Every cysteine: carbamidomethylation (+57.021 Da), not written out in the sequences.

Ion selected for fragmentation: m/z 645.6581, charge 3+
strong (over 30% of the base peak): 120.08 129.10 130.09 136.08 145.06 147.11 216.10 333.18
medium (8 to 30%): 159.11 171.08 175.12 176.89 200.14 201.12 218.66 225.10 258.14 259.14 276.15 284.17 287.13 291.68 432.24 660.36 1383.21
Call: SGAALGYSHGFNIVEVGEK
Estimated confidence: good, 90%
Elemental formula: C86H131N23O28 | Cleavages seen: 8 of 18 | Protein match: Ketol-acid reductoisomerase (NADP(+)) (ilvC, B4F1U6) | Organism: Proteus mirabilis | Neutral mass: 1933.952 Da | Order not fixed by the main ion series: S1-G2, L5-I13, V14-E15
Assigned peaks:
147.11 y1+
276.15 y2+
333.18 y3+
432.24 y4+
660.36 y6+
145.06 b2+
216.10 b3+
287.13 b4+
129.10 y1-H2O+
130.09 y1-NH3+
258.14 y2-H2O+
225.10 internal SH
120.08 imm F
136.08 imm Y

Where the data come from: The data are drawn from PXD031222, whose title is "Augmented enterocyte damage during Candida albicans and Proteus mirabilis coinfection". The study's record names Candida albicans and Proteus mirabilis HI4320. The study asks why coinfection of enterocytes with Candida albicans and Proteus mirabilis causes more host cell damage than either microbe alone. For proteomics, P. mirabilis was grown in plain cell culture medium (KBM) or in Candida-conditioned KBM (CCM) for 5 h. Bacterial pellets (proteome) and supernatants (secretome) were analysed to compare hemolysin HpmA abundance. Experimental condition: strain: HI4320; medium: KBM cell culture medium; treatment: none (unconditioned medium); time: 5 h. enzyme=trypsin. Instrument | Q Exactive HF.